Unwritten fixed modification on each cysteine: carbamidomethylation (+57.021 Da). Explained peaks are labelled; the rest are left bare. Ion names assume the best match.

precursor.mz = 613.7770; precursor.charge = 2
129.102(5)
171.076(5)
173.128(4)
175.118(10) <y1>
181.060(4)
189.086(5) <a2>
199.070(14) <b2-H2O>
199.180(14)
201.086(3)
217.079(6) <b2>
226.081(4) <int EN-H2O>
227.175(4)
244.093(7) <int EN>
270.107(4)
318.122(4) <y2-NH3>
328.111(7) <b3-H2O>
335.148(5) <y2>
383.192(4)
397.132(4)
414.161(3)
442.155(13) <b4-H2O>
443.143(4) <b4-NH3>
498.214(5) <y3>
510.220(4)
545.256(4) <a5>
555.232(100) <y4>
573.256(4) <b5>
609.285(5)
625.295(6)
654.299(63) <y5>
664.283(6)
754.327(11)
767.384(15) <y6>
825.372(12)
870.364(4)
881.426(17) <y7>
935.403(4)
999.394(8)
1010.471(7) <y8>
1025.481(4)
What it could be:
  ESENLVGYCR | 0.99
Modifications: only the fixed ones
Formula: C50H79N15O19S
Theoretical neutral mass: 1225.5397 Da
Mass error: -0.2 ppm
Share of listed intensity explained: 71%
From protein: RSD-2 domain-containing protein (rsd-2, Q9XUE3)
Organism: Caenorhabditis elegans

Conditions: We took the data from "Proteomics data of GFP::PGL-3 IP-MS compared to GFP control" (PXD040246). The sample comes from Caenorhabditis elegans. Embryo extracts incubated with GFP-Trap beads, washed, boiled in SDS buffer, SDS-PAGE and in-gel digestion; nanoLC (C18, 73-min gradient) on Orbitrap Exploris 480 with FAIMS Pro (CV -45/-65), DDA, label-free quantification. Sample conditions: material: embryos; treatment: heat stress (26 °C); extract: GFP-Trap immunoprecipitation. Peptides were produced with trypsin as the protease. Instrument: Orbitrap Exploris 480, HCD.